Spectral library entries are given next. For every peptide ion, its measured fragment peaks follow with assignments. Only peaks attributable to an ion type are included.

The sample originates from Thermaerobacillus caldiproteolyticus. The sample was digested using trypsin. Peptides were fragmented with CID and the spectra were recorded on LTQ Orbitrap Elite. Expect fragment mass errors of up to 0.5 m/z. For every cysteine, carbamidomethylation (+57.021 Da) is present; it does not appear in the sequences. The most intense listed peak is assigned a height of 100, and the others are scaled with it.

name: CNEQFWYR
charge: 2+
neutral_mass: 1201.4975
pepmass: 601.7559
moz: [258.07,275.05,338.16,387.08,404.09,405.08,515.15,524.29,525.36,532.20,593.01,662.26,671.37,672.37,679.32,799.43,800.44,848.38,865.36,928.50,929.67,1011.34,1028.51]
i: [7,13,38,12,16,5,11,40,9,9,100,14,39,14,8,32,16,8,9,29,16,5,5]
ann: ["b2-NH3","b2","y2","b3-NH3","b3","b3 isotope","b4-NH3","y3","y3 isotope","b4","parent-H2O 2+","b5-NH3","y4","y4 isotope","b5","y5","y5 isotope","b6-NH3","b6","y6","y6 isotope","b7-NH3","b7"]
Match confidence: near certain

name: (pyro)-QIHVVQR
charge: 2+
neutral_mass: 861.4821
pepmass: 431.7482
moz: [175.10,286.11,303.11,319.66,334.18,362.16,363.14,402.21,403.21,461.25,462.26,501.33,502.31,532.32,560.33,638.36,688.44,689.45]
i: [7,4,20,52,16,92,17,100,19,48,11,66,14,3,14,6,5,3]
ann: ["y1","y2-NH3","y2","y5 2+","a3","b3","b3 isotope","y3","y3 isotope","b4","b4 isotope","y4","y4 isotope","a5","b5","y5","b6","b6 isotope"]
Match confidence: near certain

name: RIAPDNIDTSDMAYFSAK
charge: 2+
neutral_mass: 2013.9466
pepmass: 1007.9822
moz: [452.38,553.34,554.28,615.51,686.54,700.87,780.59,817.50,838.19,895.54,896.48,999.21,1120.54,1121.55,1198.55,1199.74,1329.66,1330.77,1400.73,1401.73,1462.69,1463.89,1563.81,1564.77,1711.04,1797.96]
i: [17,67,14,20,13,12,21,61,23,100,34,11,79,31,87,37,21,15,53,36,52,30,32,30,24,13]
ann: ["y4","b5","b5 isotope","y5","y6","b13 2+","b7","y7","y15 2+","b8","b8 isotope","parent-H2O 2+","y10","y10 isotope","b11","b11 isotope","b12","b12 isotope","b13","b13 isotope","y13","y13 isotope","b14","b14 isotope","b15","b16"]
Match confidence: near certain

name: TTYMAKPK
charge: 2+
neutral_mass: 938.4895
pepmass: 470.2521
moz: [175.04,203.03,244.09,348.10,366.16,369.27,372.22,419.69,443.28,444.23,461.38,550.17,568.25,574.33,575.34,737.40,738.37]
i: [13,17,8,18,8,37,7,15,32,7,43,5,5,41,11,100,35]
ann: ["a2","b2","y2","b3-H2O","b3","y6 2+","y3","y7 2+","y4","y4 isotope","parent-H2O 2+","b5-H2O","b5","y5","y5 isotope","y6","y6 isotope"]
Match confidence: near certain